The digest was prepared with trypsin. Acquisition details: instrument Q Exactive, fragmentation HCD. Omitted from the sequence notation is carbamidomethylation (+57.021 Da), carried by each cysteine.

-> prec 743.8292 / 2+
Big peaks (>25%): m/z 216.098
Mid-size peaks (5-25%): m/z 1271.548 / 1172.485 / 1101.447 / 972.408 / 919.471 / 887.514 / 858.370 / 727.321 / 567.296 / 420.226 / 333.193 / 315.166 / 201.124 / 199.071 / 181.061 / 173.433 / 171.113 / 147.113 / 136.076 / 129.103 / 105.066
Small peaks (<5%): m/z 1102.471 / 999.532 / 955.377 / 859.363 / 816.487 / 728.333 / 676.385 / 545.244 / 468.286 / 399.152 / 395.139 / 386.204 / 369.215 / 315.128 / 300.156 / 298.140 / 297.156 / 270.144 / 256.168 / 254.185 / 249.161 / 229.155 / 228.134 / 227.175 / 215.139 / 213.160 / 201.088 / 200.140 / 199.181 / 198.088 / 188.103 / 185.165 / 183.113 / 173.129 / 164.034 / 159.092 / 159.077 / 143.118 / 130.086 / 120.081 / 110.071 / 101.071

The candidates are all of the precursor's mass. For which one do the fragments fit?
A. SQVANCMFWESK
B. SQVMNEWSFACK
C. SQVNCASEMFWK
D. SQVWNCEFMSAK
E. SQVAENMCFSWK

Option E, SQVAENMCFSWK.

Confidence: very high
Interpreted peaks:
mz,ion
216.098,b2
315.166,b3
1172.485,y9
420.226,y3
972.408,y7
727.321,y5
567.296,y4
147.113,y1
858.370,y6
199.071,b2-17
333.193,y2
1101.447,y8
129.103,y1-18
1271.548,y10
171.113,int. VA
120.081,imm F
159.092,imm W
188.103,a2
298.140,b3-17
386.204,b4
143.118,int. VA-28
198.088,b2-18
130.086,y1-17
201.088,int. AE
297.156,b3-18
200.140,int. QV-28
300.156,int. VAE
101.071,imm Q
228.134,int. QV
395.139,int. CFS
955.377,y7-17